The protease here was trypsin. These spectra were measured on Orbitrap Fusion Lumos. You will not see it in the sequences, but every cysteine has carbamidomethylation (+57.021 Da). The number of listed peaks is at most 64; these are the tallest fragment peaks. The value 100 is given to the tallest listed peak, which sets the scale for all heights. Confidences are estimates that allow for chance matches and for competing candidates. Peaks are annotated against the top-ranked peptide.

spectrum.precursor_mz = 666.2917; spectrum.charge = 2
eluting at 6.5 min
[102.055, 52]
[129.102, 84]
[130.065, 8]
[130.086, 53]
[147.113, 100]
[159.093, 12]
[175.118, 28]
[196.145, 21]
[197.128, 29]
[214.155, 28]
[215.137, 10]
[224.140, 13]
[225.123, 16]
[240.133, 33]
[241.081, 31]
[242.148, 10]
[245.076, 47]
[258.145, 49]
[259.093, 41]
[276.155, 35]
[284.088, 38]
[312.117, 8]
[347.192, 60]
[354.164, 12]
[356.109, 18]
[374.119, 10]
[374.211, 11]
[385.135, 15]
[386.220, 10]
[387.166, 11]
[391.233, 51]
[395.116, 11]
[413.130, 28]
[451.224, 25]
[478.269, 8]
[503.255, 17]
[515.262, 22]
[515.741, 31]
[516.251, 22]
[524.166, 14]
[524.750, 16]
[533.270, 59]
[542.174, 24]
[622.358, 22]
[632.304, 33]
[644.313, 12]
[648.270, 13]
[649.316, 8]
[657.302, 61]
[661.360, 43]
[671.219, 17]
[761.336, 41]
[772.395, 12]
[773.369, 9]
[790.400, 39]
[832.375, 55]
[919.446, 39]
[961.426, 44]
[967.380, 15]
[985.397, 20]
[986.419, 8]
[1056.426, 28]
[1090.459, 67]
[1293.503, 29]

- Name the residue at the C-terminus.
  The residue is lysine (K).

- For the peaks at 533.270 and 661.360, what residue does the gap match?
  The two peaks differ by 128.090; this matches lysine (K), residue mass 128.095.

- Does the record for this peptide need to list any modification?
  Yes. Reportable: cyclisation to pyroglutamate on the N-terminus.

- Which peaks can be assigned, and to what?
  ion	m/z
y1 +K	147.11
y2 +E	276.16
y3 +A	347.19
y4 +W	533.27
y5 +K	661.36
y6 +E	790.40
y7 +E	919.45
y8^2+ +E	524.75
b3 +(-17.03)-QGD	284.09
b4 +E	413.13
b5 +E	542.17
b6 +E	671.22
b8 +KW	985.40
b9 +A	1056.43
y1-H2O	129.10
y1-NH3	130.09
y2-H2O	258.15
y4-H2O	515.26
y4-NH3	516.25
y6-H2O	772.40
y7-H2O^2+	451.22
y8-H2O^2+	515.74
b4-H2O	395.12
b5-H2O	524.17
b8-H2O	967.38
a4	385.14
internal EE-H2O	241.08
internal DE	245.08
internal EE	259.09
internal DEE-H2O	356.11
internal DEE	374.12
internal KWA	386.22
internal WAE	387.17
imm E	102.06
imm W	159.09

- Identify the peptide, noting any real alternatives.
  (-17.03)-QGDEEEKWAEK
Match probability: 99%

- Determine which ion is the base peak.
  m/z: 147.113 | Ion: y1 | Description: the last residue (K), charge 1+

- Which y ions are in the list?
  y1, y2, y3, y4, y5, y6, y7 and y8.

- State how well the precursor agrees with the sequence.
  Error in ppm: +0.8 (calculated m/z 666.2911).

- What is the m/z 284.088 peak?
  The peak at m/z 284.088 comes from b3, that is, the first 3 residues (QGD), charge 1+.